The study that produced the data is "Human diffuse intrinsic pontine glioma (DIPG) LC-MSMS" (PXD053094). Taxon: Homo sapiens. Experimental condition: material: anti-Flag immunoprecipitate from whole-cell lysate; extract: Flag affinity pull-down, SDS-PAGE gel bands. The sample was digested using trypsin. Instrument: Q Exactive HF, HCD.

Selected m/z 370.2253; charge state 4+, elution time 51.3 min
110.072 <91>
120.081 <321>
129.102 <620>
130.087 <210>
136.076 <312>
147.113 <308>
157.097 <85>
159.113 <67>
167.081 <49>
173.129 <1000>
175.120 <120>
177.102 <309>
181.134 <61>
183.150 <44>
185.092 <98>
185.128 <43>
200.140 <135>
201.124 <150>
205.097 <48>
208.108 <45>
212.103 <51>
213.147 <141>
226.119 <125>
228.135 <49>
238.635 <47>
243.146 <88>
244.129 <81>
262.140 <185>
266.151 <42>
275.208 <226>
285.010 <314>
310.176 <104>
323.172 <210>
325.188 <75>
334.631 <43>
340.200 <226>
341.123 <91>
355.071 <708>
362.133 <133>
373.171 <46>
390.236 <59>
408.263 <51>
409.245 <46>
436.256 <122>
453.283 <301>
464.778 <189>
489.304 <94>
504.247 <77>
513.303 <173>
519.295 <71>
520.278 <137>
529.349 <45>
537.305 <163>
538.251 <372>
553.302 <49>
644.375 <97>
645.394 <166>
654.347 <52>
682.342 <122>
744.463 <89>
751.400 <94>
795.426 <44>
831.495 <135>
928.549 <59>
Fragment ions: y1 +K = 147.113 | y2 +K = 275.208 | y3 +D = 390.236 | y4 +V = 489.304 | y6 +GV = 645.394 | y7 +V = 744.463 | y8 +S = 831.495 | y9 +P = 928.549 | y9++ = 464.778 | y10++ +P = 513.303 | b2 +KN = 243.146 | b3 +P = 340.200 | b4 +L = 453.283 | y1-H2O = 129.102 | y1-NH3 = 130.087 | b2-NH3 = 226.119 | b3-NH3 = 323.172 | b4-NH3 = 436.256 | SVG internal = 244.129 | NPL internal = 325.188 | PPSVGV internal = 537.305
Call: KNPLPPSVGVVDKK
Match probability: 99%
Mods: none; Share of listed intensity explained: 38%; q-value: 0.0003; Protein match: SERPINE1 mRNA-binding protein 1 (SERBP1, Q8NC51); Organism: Homo sapiens; Order not fixed by the main ion series: K1-N2, G9-V10